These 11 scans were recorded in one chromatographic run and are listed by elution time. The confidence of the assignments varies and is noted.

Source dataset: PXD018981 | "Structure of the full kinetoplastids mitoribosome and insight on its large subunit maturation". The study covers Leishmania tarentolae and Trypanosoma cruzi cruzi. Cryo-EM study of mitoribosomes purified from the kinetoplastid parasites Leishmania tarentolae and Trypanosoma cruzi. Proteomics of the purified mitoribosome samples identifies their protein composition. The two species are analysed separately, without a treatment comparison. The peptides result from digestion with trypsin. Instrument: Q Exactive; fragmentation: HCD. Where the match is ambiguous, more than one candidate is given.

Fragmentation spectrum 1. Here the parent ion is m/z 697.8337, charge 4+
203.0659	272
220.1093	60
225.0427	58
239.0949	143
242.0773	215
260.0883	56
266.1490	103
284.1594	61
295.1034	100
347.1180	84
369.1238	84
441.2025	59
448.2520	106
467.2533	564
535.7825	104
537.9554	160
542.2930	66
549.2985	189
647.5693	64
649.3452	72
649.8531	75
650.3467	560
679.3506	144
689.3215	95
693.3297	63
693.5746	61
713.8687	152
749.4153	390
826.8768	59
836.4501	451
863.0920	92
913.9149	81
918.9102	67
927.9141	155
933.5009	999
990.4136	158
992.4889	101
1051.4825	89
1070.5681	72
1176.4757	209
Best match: DSGSNNTKGEADGKEGAVHPSVTTTATR selected as M+1 0.99
Monoisotopic mass: 2786.3067 Da; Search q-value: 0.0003; Protein match: tRNA pseudouridine synthase A-like protein (LtaPh_1909300, A0A640KFM5); Protein positions: 57-84; Measured neutral mass: 2787.306 Da (M+1 peak); Residues whose order the peaks leave open: D1-S2, N5-K8, G9-E10, A11-D12, G13-K14, G16-V18, T25-R28
Labelled peaks:
b2 203.0659
b3-H2O 242.0773
b3 260.0883
y5-H2O 2+ 266.1490
internal PSV 284.1594
b4 347.1180
y4 448.2520
y9 2+ 467.2533
y10 2+ 535.7825
y16 3+ 537.9554
y5 549.2985
y13 2+ 649.3452
y6 650.3467
precursor-NH3 4+ 693.3297
precursor-NH3 4+ 13C 693.5746
y14 2+ 713.8687
y7 749.4153
y8 836.4501
b19-H2O 2+ 918.9102
b19 2+ 927.9141
y9 933.5009
b10 990.4136
y20 2+ 992.4889
y10 1070.5681
b12 1176.4757

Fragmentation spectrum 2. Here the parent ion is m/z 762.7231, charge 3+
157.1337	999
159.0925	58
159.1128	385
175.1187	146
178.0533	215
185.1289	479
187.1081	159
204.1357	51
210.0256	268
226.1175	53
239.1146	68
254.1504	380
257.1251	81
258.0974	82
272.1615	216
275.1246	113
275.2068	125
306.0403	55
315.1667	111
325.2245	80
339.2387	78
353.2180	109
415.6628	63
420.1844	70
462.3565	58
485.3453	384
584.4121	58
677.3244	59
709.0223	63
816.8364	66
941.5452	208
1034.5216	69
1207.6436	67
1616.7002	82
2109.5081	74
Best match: AISVQQYQC[+57.0215]EHPEMVPLKK selected as M+1 0.90
Monoisotopic mass: 2284.1344 Da; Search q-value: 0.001; Protein match: Uncharacterized protein (LtaPh_3543600, A0A640KT76); Protein positions: 292-310; Measured neutral mass: 2285.147 Da (M+1 peak); Residues whose order the peaks leave open: A1-I2, V4-C9, E10-H11, P12-M14, P16-L17
Labelled peaks:
a2 157.1337
internal SV-CO 159.1128
b2 185.1289
internal SV 187.1081
b3-H2O 254.1504
internal QQ 257.1251
b3 272.1615
y2 275.2068
internal SVQ 315.1667
internal PLK 339.2387
b4-H2O 353.2180
internal QQY 420.1844
y4 485.3453
y5 584.4121
y8 941.5452
y10 1207.6436

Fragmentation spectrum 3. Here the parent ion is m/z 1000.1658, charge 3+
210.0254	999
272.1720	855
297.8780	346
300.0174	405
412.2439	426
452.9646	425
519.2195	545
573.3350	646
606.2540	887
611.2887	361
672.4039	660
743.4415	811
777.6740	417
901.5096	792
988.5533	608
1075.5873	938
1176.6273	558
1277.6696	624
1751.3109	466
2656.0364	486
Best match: FDNAASPPPPPLEATGSATTSSSAAVSTLPR selected as M+1 0.90
Monoisotopic mass: 2996.4727 Da; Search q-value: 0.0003; Protein match: Uncharacterized protein (LtaPh_2710600, A0A640KKI3); Protein positions: 106-136; Measured neutral mass: 2997.476 Da (M+1 peak); Residues whose order the peaks leave open: F1-A5, P7-A18, T20-S22, S23-A24, S27-L29, P30-R31
Labelled peaks:
y2 272.1720
b5 519.2195
y5 573.3350
b6 606.2540
y6 672.4039
y7 743.4415
y9 901.5096
y12 1176.6273
y13 1277.6696

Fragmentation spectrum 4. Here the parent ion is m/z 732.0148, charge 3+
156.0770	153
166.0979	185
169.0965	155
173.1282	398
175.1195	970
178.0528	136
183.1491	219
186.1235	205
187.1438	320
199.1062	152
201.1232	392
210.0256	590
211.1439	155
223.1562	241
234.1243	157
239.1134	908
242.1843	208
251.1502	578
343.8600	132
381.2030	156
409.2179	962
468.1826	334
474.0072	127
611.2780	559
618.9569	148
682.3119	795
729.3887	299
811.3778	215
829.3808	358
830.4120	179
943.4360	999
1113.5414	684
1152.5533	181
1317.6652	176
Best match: HTNDERLVDAVNFASDAYR selected as M+1 0.98
Monoisotopic mass: 2192.0247 Da; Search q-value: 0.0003; Protein match: Uncharacterized protein (LtaPh_2719700, A0A640KKQ5); Protein positions: 447-465; Measured neutral mass: 2193.023 Da (M+1 peak); Residues whose order the peaks leave open: H1-T2, N3-D4, E5-D9, A10-V11, S15-D16, A17-Y18
Labelled peaks:
y1 175.1195
b2 239.1134
y3 409.2179
b4 468.1826
y5 611.2780
y6 682.3119
y7-H2O 811.3778
y7 829.3808
y8 943.4360
y10 1113.5414

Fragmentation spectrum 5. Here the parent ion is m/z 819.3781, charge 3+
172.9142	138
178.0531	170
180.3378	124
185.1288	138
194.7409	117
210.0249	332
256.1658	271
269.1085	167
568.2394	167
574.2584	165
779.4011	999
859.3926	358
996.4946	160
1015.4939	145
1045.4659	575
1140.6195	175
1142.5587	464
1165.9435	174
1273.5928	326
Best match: NRTSDGEVWHMFTDPTSTAFR selected as M+1 0.90
Monoisotopic mass: 2454.1023 Da; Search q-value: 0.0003; Protein match: Uncharacterized protein (LtaPh_3431100, A0A640KRZ0); Protein positions: 359-379; Measured neutral mass: 2455.112 Da (M+1 peak); Residues whose order the peaks leave open: N1-D5, G6-V8, F12-D14, P15-R21
Labelled peaks:
internal HM 269.1085
b5 574.2584
y7 779.4011
b8 859.3926
b9 1045.4659
y10 1142.5587
y11 1273.5928

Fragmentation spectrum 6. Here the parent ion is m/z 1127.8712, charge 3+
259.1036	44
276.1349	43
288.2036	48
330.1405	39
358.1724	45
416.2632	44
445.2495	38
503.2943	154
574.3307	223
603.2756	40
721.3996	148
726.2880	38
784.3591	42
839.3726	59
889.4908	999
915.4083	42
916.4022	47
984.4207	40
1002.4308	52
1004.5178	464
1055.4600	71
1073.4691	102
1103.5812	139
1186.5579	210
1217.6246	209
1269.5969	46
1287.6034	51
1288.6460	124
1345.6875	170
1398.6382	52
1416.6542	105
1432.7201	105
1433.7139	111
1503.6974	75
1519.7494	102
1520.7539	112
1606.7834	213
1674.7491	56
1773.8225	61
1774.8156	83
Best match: SLFPHSDMSALTESGGGVSSSGANVDPAFASQLR selected as M+2 0.99
Monoisotopic mass: 3378.5786 Da; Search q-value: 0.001; Protein match: Uncharacterized protein (LtaPh_1812100, A0A640KK55); Protein positions: 525-558; Measured neutral mass: 3380.592 Da (M+2 peak); Residues whose order the peaks leave open: S1-P4, H5-D7, G22-A23, P27-A28, L33-R34
Labelled peaks:
internal SGGG 259.1036
y2 288.2036
internal SGAN 330.1405
y3 416.2632
b4 445.2495
y4 503.2943
y5 574.3307
y6 721.3996
b7 784.3591
y8 889.4908
b8 915.4083
b9-H2O 984.4207
b9 1002.4308
y9 1004.5178
b10-H2O 1055.4600
b10 1073.4691
y10 1103.5812
b11 1186.5579
y11 1217.6246
b12-H2O 1269.5969
b12 1287.6034
y13 1345.6875
b13-H2O 1398.6382
b13 1416.6542
y14 1432.7201
y14 13C 1433.7139
b14 1503.6974
y15 1519.7494
y15 13C 1520.7539
y16 1606.7834
b17 1674.7491
b18 1773.8225
b18 13C 1774.8156

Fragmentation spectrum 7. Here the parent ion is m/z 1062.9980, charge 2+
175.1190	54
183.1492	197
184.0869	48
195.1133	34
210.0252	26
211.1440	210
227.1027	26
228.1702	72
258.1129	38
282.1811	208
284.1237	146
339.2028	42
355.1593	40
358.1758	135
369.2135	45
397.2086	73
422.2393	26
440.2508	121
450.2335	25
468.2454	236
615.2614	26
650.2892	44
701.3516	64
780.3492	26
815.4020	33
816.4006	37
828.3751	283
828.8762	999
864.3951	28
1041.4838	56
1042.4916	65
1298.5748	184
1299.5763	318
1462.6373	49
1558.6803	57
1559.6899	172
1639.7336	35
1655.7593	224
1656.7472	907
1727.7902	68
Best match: GEPLAPPYPC[+57.0215]PENPWGWR selected as M+2 0.80 / GEPLAPPYPC[+57.0215]PEN[+0.9840]PWGWR selected as M+1 0.20
Protein match: Kinteoplast poly(A) polymerase complex 1 subunit (LtaPh_3228700, A0A640KPE5); Protein positions: 813-830; Measured neutral mass: 2123.981 Da (M+2 peak)
Labelled peaks (top candidate):
y1 175.1190
internal PLA 282.1811
b3 284.1237
internal PPY 358.1758
a4 369.2135
b4 397.2086
a5 440.2508
b5-H2O 450.2335
b5 468.2454
internal PPYPC[+57.0215] 615.2614
y5 701.3516
y6 815.4020
y6 13C 816.4006
y13 2+ 828.3751
y13 2+ 13C 828.8762
y8 1041.4838
y8 13C 1042.4916
y10 1298.5748
y10 13C 1299.5763
y12 1558.6803
y12 13C 1559.6899

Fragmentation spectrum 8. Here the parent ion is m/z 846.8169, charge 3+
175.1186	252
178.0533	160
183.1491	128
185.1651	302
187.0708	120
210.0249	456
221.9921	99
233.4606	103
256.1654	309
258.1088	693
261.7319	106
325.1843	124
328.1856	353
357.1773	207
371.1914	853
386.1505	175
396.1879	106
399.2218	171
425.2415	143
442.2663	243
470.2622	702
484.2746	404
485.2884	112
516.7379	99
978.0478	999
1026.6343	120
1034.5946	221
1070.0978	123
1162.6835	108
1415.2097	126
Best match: LVDAALPGC[+57.0215]APYVALPVVSSLLRR selected as M+1 0.90
Monoisotopic mass: 2536.4199 Da; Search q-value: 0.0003; Protein match: CCHC-type domain-containing protein (LtaPh_3328900, A0A640KSM6); Protein positions: 156-179; Measured neutral mass: 2537.429 Da (M+1 peak); Residues whose order the peaks leave open: L1-D3, P7-L15, P16-R23
Labelled peaks:
y1 175.1186
a2 185.1651
internal AAL 256.1654
internal DAA 258.1088
b3 328.1856
internal VDAA 357.1773
internal DAAL 371.1914
internal PGC[+57.0215]A 386.1505
b4 399.2218
a5 442.2663
b5 470.2622
y18 2+ 978.0478
y9 1026.6343
y19 2+ 1034.5946
y20 2+ 1070.0978

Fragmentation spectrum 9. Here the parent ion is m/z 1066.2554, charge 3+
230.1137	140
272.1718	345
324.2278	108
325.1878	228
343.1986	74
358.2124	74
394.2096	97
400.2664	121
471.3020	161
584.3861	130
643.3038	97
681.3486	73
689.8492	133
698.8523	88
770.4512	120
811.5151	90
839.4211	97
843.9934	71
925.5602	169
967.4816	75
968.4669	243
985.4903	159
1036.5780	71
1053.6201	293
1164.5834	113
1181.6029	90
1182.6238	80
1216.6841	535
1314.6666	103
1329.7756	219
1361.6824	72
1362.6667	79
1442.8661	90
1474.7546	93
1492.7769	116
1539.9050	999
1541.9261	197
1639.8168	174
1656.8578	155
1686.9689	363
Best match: QTIPFHFNPVQSIFPLIYQNNLLAKPR selected as M+1 0.99
Monoisotopic mass: 3194.7393 Da; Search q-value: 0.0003; Protein match: Large ribosomal subunit protein uL15/eL18 domain-containing protein (LtaPh_1600200, A0A640KE63); Protein positions: 69-95; Measured neutral mass: 3195.744 Da (M+1 peak); Residues whose order the peaks leave open: Q1-T2, P4-N8, P9-V10, Q11-S12, N21-L22, P26-R27
Labelled peaks:
b2 230.1137
y2 272.1718
internal PLI 324.2278
b3-H2O 325.1878
b3 343.1986
internal IPF 358.2124
y3 400.2664
y4 471.3020
y5 584.3861
internal PFHFN 643.3038
b12-H2O 2+ 689.8492
b12 2+ 698.8523
y13 2+ 770.4512
y7 811.5151
y14 2+ 843.9934
y8 925.5602
b8-H2O 967.4816
b8-NH3 968.4669
b8 985.4903
y9-NH3 1036.5780
y9 1053.6201
b10-NH3 1164.5834
b10 1181.6029
y10 1216.6841
y11 1329.7756
y12 1442.8661
b13-NH3 1492.7769
y13 1539.9050
b14-NH3 1639.8168
b14 1656.8578
y14 1686.9689

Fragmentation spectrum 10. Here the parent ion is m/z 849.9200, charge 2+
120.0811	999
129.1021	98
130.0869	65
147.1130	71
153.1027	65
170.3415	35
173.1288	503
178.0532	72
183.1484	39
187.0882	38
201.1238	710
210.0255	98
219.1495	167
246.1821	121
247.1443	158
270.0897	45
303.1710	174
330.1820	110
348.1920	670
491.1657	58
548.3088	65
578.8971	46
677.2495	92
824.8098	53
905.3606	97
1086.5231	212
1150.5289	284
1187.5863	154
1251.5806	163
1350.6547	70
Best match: SLFVTPMDM[+15.9949]WLDVK selected as M+1 0.50 / SLFVTPM[+15.9949]DMWLDVK selected as M+1 0.35
Protein match: Uncharacterized protein (LtaPh_2706400, A0A640KK59); Protein positions: 844-857; Measured neutral mass: 1697.825 Da (M+1 peak)
Labelled peaks (top candidate):
immonium F 120.0811
y1-H2O 129.1021
y1-NH3 130.0869
y1 147.1130
a2 173.1288
b2 201.1238
internal FV-CO 219.1495
y2 246.1821
internal FV 247.1443
b3-H2O 330.1820
b3 348.1920
internal PMDM[+15.9949] 491.1657
b5 548.3088
y9 1150.5289
y10-CH4SO 1187.5863
y10 1251.5806
y11 1350.6547

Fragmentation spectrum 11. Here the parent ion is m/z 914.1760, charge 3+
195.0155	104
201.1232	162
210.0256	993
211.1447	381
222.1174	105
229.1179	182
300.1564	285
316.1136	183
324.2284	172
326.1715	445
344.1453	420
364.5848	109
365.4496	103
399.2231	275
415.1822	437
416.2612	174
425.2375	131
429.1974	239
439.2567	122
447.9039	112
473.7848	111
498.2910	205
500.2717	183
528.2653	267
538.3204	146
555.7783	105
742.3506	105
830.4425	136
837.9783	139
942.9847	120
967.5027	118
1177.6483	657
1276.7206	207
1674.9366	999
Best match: VEDALVDPLLPTTVVPLHWLDQLR selected as M+1 0.90
Monoisotopic mass: 2738.5007 Da; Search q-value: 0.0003; Protein match: Uncharacterized protein (LtaPh_3522600, A0A640KTP1); Protein positions: 34-57; Measured neutral mass: 2739.506 Da (M+1 peak); Residues whose order the peaks leave open: V1-E2, V6-D7, P8-L10, P11-V14, P16-L17, W19-D21, Q22-R24
Labelled peaks:
a2 201.1232
internal PL 211.1447
b2 229.1179
internal DAL 300.1564
internal EDA 316.1136
internal PLL 324.2284
internal DPL 326.1715
b3 344.1453
internal DALV 399.2231
b4 415.1822
y3 416.2612
internal LVDP 425.2375
internal EDAL 429.1974
internal DPLL 439.2567
internal PTTVV 498.2910
a5 500.2717
b5 528.2653
b7 742.3506
y6 830.4425
y14 2+ 837.9783
y7 967.5027
y9 1177.6483
y10 1276.7206
y14 1674.9366